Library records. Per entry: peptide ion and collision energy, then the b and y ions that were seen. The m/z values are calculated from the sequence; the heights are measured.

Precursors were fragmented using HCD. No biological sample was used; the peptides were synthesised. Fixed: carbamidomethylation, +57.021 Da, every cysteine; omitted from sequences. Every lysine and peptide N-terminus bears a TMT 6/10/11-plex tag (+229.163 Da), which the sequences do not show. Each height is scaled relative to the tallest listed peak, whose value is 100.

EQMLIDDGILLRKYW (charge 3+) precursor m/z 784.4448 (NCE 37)
BEGIN PEAKS
205.097: 3 (y1)
359.213: 16 (b1)
368.160: 2 (y2)
441.263: 2 (y4 2+)
487.271: 14 (b2)
497.805: 2 (y5 2+)
554.347: 3 (y6 2+)
618.312: 16 (b3)
639.400: 100 (y8 2+)
696.914: 38 (y9 2+)
725.418: 8 (y3)
731.396: 20 (b4)
754.427: 2 (y10 2+)
810.969: 3 (y11 2+)
813.958: 3 (b12 2+)
844.480: 7 (b5)
867.511: 4 (y12 2+)
881.519: 1 (y4)
933.031: 4 (y13 2+)
959.507: 16 (b6)
994.604: 1 (y5)
997.061: 7 (y14 2+)
1074.534: 20 (b7)
1107.688: 2 (y6)
1131.555: 7 (b8)
1244.639: 2 (b9)
1277.793: 2 (y8)
END PEAKS

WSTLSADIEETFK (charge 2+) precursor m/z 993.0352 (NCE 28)
BEGIN PEAKS
376.276: 54 (y1)
416.250: 74 (b1)
503.282: 30 (b2)
523.344: 31 (y2)
604.329: 35 (b3)
624.392: 52 (y3)
717.413: 65 (b4)
753.434: 41 (y4)
804.445: 31 (b5)
875.482: 22 (b6)
882.477: 36 (y5)
990.509: 100 (b7)
995.561: 96 (y6)
1103.593: 26 (b8)
1110.588: 36 (y7)
1181.625: 27 (y8)
1232.636: 27 (b9)
1268.657: 54 (y9)
1361.679: 31 (b10)
1381.741: 19 (y10)
1462.726: 13 (b11)
1482.789: 14 (y11)
1569.821: 29 (y12)
1609.795: 9 (b12)
END PEAKS

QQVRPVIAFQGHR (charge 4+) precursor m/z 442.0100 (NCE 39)
BEGIN PEAKS
120.081: 100 (F immonium)
156.593: 4 (y2 2+)
175.119: 48 (y1)
185.103: 4 (y3 2+)
312.178: 9 (y2)
322.667: 2 (y5 2+)
358.229: 5 (b1)
369.199: 53 (y3)
371.232: 23 (b4 2+)
419.758: 6 (b5 2+)
469.293: 88 (b6 2+)
486.287: 6 (b2)
497.258: 33 (y4)
525.835: 67 (b7 2+)
561.353: 71 (b8 2+)
585.356: 6 (b3)
634.887: 10 (b9 2+)
644.326: 11 (y5)
715.363: 6 (y6)
937.578: 5 (b6)
1121.699: 2 (b8)
END PEAKS

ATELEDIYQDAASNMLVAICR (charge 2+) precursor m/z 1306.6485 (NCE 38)
BEGIN PEAKS
175.119: 14 (y1)
301.207: 30 (b1)
335.150: 10 (y2)
402.255: 18 (b2)
448.234: 6 (y3)
519.271: 17 (y4)
531.298: 54 (b3)
618.339: 10 (y5)
644.382: 28 (b4)
731.423: 7 (y6)
773.424: 25 (b5)
888.451: 100 (b6)
976.507: 4 (y8)
1001.535: 33 (b7)
1063.539: 6 (y9)
1134.576: 7 (y10)
1164.599: 10 (b8)
1205.613: 37 (y11)
1320.640: 9 (y12)
1407.684: 11 (b10)
1448.698: 6 (y13)
1611.762: 8 (y14)
1724.846: 6 (y15)
END PEAKS

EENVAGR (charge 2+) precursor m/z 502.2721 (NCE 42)
BEGIN PEAKS
175.119: 57 (y1)
232.140: 11 (y2)
303.178: 9 (y3)
359.213: 20 (b1)
402.246: 7 (y4)
488.255: 28 (b2)
516.289: 24 (y5)
602.298: 100 (b3)
645.331: 22 (y6)
701.367: 41 (b4)
772.404: 15 (b5)
END PEAKS

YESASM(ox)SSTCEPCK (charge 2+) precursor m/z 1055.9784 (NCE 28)
BEGIN PEAKS
376.276: 19 (y1)
393.234: 19 (b1)
522.276: 31 (b2)
609.308: 12 (b3)
633.359: 100 (y3)
680.345: 19 (b4)
762.402: 12 (y4)
767.377: 12 (b5)
914.413: 6 (b6)
922.432: 12 (y5)
1023.480: 62 (y6)
1110.512: 6 (y7)
1197.544: 12 (y8)
1478.598: 12 (b11)
END PEAKS

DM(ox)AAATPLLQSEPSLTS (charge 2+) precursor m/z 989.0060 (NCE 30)
BEGIN PEAKS
207.098: 3 (y2)
320.182: 5 (y3)
345.197: 12 (b1)
492.233: 4 (b2)
504.266: 99 (y5)
563.270: 5 (b3)
633.309: 5 (y6)
634.307: 13 (b4)
705.344: 27 (b5)
720.341: 2 (y7)
806.392: 100 (b6)
848.400: 3 (y8)
961.484: 4 (y9)
1016.528: 38 (b8)
1129.612: 37 (b9)
1171.620: 6 (y11)
1257.671: 19 (b10)
1344.703: 7 (b11)
1473.746: 48 (b12)
END PEAKS

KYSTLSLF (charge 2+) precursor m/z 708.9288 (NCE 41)
BEGIN PEAKS
166.086: 10 (y1)
279.170: 6 (y2)
469.789: 100 (b4 2+)
526.331: 64 (b5 2+)
569.847: 54 (b6 2+)
587.428: 21 (b1)
626.389: 3 (b7 2+)
750.491: 8 (b2)
837.523: 10 (b3)
938.571: 17 (b4)
1051.655: 8 (b5)
1138.687: 6 (b6)
END PEAKS

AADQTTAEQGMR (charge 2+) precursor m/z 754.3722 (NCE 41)
BEGIN PEAKS
175.119: 76 (y1)
301.207: 56 (b1)
363.181: 14 (y3)
372.244: 19 (b2)
487.271: 100 (b3)
491.239: 61 (y4)
615.330: 34 (b4)
716.378: 23 (b5)
792.367: 11 (y7)
817.425: 28 (b6)
888.462: 27 (b7)
893.415: 19 (y8)
1017.505: 26 (b8)
1021.473: 67 (y9)
1136.500: 18 (y10)
1207.537: 17 (y11)
END PEAKS

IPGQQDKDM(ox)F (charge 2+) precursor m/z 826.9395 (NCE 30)
BEGIN PEAKS
343.254: 100 (b1)
440.307: 1 (b2)
497.328: 1 (b3)
613.369: 2 (b7 2+)
625.387: 2 (b4)
655.816: 18 (y9 2+)
670.882: 19 (b8 2+)
744.400: 2 (b9 2+)
785.406: 5 (y4)
868.473: 5 (b6)
1310.625: 14 (y9)
END PEAKS

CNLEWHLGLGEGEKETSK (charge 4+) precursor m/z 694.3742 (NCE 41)
BEGIN PEAKS
376.276: 14 (y1)
390.201: 8 (b1)
463.308: 7 (y2)
504.244: 24 (b2)
525.832: 9 (y5 2+)
535.258: 13 (b6 2+)
564.355: 11 (y3)
590.353: 5 (y6 2+)
591.800: 3 (b7 2+)
617.328: 25 (b3)
618.864: 14 (y7 2+)
620.311: 5 (b8 2+)
683.385: 4 (y8 2+)
693.398: 7 (y4)
711.896: 21 (y9 2+)
746.370: 100 (b4)
768.438: 8 (y10 2+)
796.948: 41 (y11 2+)
853.490: 19 (y12 2+)
922.020: 2 (y13 2+)
932.450: 36 (b5)
1050.656: 2 (y5)
END PEAKS

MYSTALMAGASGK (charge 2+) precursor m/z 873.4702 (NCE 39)
BEGIN PEAKS
360.216: 5 (y6 2+)
361.211: 100 (b1)
376.276: 29 (y1)
433.297: 42 (y2)
520.329: 50 (y3)
524.274: 51 (b2)
591.366: 23 (y4)
611.306: 45 (b3)
648.388: 64 (y5)
712.354: 58 (b4)
719.425: 67 (y6)
783.391: 93 (b5)
850.465: 55 (y7)
896.475: 79 (b6)
963.549: 27 (y8)
1027.515: 33 (b7)
1034.587: 20 (y9)
1098.552: 20 (b8)
1135.634: 11 (y10)
1155.574: 13 (b9)
1222.666: 16 (y11)
1226.611: 9 (b10)
1313.643: 3 (b11)
1370.665: 2 (b12)
1385.730: 12 (y12)
END PEAKS

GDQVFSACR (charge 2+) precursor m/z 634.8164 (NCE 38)
BEGIN PEAKS
175.119: 90 (y1)
287.192: 14 (b1)
335.150: 12 (y2)
402.219: 100 (b2)
406.187: 10 (y3)
493.219: 13 (y4)
530.277: 59 (b3)
629.346: 67 (b4)
640.287: 18 (y5)
739.356: 9 (y6)
776.414: 25 (b5)
863.446: 21 (b6)
867.414: 42 (y7)
934.483: 14 (b7)
982.441: 5 (y8)
1094.514: 10 (b8)
END PEAKS